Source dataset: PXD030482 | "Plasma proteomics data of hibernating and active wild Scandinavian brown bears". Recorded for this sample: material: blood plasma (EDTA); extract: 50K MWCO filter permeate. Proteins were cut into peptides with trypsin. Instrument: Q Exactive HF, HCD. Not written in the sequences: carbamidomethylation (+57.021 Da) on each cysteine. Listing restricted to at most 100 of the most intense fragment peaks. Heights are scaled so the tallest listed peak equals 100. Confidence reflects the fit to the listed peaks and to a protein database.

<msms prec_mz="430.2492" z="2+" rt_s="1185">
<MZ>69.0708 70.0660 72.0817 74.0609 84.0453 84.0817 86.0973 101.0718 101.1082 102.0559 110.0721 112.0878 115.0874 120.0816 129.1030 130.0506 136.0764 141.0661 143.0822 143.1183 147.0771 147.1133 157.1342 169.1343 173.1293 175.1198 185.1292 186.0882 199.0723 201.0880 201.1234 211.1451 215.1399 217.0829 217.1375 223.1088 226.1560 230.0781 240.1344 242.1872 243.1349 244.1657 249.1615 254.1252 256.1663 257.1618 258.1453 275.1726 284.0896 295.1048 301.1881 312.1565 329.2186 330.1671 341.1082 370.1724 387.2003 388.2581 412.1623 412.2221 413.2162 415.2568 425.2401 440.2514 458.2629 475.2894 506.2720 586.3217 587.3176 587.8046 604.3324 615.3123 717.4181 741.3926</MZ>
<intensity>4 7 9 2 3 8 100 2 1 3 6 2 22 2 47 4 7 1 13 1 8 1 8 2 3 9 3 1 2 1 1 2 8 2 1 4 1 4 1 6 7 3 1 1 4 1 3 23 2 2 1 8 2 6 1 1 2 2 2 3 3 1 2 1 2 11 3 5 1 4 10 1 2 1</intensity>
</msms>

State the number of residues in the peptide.
It contains 8 residues.

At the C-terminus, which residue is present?
Residue: glutamine (Q).

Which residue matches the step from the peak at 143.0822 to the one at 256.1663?
The two peaks differ by 113.0841; this matches leucine or isoleucine (L/I), residue mass 113.0841.

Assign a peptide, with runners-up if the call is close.
AAIESIKQ
Confidence: 99%

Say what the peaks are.
84.0453 imm(E-H2O), 84.0817 imm(K-NH3), 86.0973 imm(L/I), 101.0718 imm(Q), 101.1082 imm(K), 102.0559 imm(E), 115.0874 a2, 130.0506 y1-NH3, 143.0822 b2, 147.0771 y1, 157.1342 int(AI-CO), 173.1293 int(SI-CO), 185.1292 int(AI), 199.0723 int(ES-H2O), 201.1234 int(SI), 215.1399 int(IE-CO), 217.0829 int(ES), 242.1872 int(IK), 243.1349 int(IE), 256.1663 b3, 257.1618 y2-H2O, 258.1453 y2-NH3, 275.1726 y2, 312.1565 int(IES-H2O), 329.2186 int(SIK), 330.1671 int(IES), 388.2581 y3, 458.2629 y4-NH3, 475.2894 y4, 586.3217 y5-H2O, 604.3324 y5, 717.4181 y6

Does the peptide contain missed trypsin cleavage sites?
1 altogether: after K7.